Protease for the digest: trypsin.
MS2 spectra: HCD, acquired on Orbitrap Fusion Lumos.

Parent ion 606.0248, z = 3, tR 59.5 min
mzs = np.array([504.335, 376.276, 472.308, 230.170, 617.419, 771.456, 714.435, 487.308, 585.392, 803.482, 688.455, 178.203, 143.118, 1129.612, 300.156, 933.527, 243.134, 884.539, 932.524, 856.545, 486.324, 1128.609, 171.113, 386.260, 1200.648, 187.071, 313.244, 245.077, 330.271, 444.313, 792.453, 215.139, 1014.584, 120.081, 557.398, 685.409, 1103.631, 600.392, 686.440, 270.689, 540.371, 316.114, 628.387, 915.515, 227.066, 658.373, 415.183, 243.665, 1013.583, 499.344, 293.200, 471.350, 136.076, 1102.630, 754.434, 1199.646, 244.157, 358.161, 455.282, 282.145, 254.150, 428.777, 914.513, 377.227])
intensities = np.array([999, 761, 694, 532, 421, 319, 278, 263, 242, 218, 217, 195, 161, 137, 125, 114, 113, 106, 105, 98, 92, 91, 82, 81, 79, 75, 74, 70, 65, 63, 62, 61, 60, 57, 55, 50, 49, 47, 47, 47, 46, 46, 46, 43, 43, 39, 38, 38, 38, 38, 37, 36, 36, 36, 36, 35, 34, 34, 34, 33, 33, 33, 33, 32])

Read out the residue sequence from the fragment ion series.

The neutral mass of the precursor (m/z 606.0248, 3+) is 1815.053 Da.

y ladder, read from the C-terminal end, beginning with water plus a proton (19.018):
y1 376.276: +357.258 = K(+229.16)
y2 504.335: +128.059 = Q
y3 617.419: +113.084 = L/I
y4 688.455: +71.036 = A
y5 803.482: +115.027 = D
y6 932.524: +129.042 = E
y8 1102.630: +170.106 = tentatively A + V, or G + L/I, order unknown
Remainder from the last y ion to MH+: 713.43 = an unassigned stretch

b ions, from the N-terminus, starting at a proton (1.007):
b2 472.308: +471.301 = tentatively K(+229.16) + N, order unknown
b3 585.392: +113.084 = L/I
b4 714.435: +129.043 = E
b5 771.456: +57.021 = G
b6 884.539: +113.083 = L/I
b7 1013.583: +129.044 = E
b8 1128.609: +115.026 = D
b9 1199.646: +71.037 = A
Remainder from the last b ion to MH+ minus water: 598.40 = an unassigned stretch

These steps get as far as <gap 471.301>LEGLEDALQK[TMT6plex], leaving the gaps open. Mass does not tell L from I, so L stands for either.

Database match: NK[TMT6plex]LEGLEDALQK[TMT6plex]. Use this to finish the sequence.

The gap of 471.301 is NK[TMT6plex], calculated 471.301.
Its calculated mass is 1815.051 Da, and the precursor gives 1815.053.

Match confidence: confident
Peak assignments: 143.118 = internal GL-CO, 171.113 = internal GL, 187.071 = internal EG, 215.139 = internal LE-CO, 227.066 = internal ED-H2O, 230.170 = cleaved tag, 243.134 = internal LE, 244.157 = y2-NH3++, 245.077 = internal ED, 282.145 = internal LEG-H2O, 293.200 = b3++, 300.156 = internal LEG, 316.114 = internal EDA, 358.161 = internal LED, 376.276 = y1, 377.227 = b5-H2O++, 415.183 = internal GLED, 444.313 = a2, 455.282 = b2-NH3, 471.350 = internal K[TMT6plex]L, 472.308 = b2, 486.324 = y2-H2O, 487.308 = y2-NH3, 504.335 = y2, 557.398 = a3, 585.392 = b3, 600.392 = y3-NH3, 617.419 = y3, 686.440 = a4, 688.455 = y4, 714.435 = b4, 754.434 = b5-NH3, 771.456 = b5, 803.482 = y5, 856.545 = a6, 884.539 = b6, 914.513 = y6-H2O, 932.524 = y6, 933.527 = y6 M+1, 1013.583 = b7, 1102.630 = y8, 1103.631 = y8 M+1, 1128.609 = b8, 1199.646 = b9